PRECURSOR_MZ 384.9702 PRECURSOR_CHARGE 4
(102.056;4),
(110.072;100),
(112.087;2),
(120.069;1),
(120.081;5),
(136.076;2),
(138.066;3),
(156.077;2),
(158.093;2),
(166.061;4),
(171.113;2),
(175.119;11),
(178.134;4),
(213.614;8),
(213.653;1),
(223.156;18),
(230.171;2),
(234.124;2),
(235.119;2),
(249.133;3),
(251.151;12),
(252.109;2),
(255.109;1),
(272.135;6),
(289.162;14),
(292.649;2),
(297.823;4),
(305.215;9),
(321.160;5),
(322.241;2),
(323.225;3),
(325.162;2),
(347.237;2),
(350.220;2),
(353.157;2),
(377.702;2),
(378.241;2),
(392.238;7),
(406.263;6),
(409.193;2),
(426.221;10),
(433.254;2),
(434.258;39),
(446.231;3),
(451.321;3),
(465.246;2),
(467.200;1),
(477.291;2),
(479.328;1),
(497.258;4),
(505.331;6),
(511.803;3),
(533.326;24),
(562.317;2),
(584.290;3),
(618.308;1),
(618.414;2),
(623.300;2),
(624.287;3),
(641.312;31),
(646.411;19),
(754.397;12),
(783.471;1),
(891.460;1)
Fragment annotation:
175.119: y1 +R
289.162: y2 +N
426.221: y3 +H
213.614: y3^2
497.258: y4 +A
249.133: y4^2
584.290: y5 +S
292.649: y5^2
641.312: y6 +G
321.160: y6^2
754.397: y7 +I
377.702: y7^2
891.460: y8 +H
446.231: y8^2
297.823: y8^3
434.258: b1 +[TMTpro]-E
533.326: b2 +V
646.411: b3 +L
783.471: b4 +H
392.238: b4^2
477.291: b6^2 +IG
158.093: y1-NH3
272.135: y2-NH3
409.193: y3-NH3
623.300: y6-H2O
624.287: y6-NH3
511.803: b7-H2O^2
406.263: a1
505.331: a2
618.414: a3
171.113: internal IG
223.156: internal LH-CO
251.151: internal LH
252.109: internal HN
350.220: internal VLH
353.157: internal GSAH
102.056: Imm-E
110.072: Imm-H
112.087: Imm-R-NH3
305.215: cleaved tag
Peptide call: [TMTpro]-EVLHIGSAHNR, probability 99%
Modifications: a TMTpro tag on the N-terminus; Precursor error: +1.5 ppm; Share of listed intensity explained: 88%; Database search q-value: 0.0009; Source protein: PDZ and LIM domain protein 1 (PDLIM1, O00151); Location: 112-122; Taxon: Homo sapiens

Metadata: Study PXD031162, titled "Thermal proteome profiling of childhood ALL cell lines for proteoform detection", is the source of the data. The sample was sourced from Homo sapiens. Sample conditions: material: cells; health: childhood B cell precursor acute lymphoblastic leukemia; extract: soluble protein after heat treatment; fraction: 55. Digestion enzyme: trypsin. Run on Q Exactive HF, fragmented with HCD.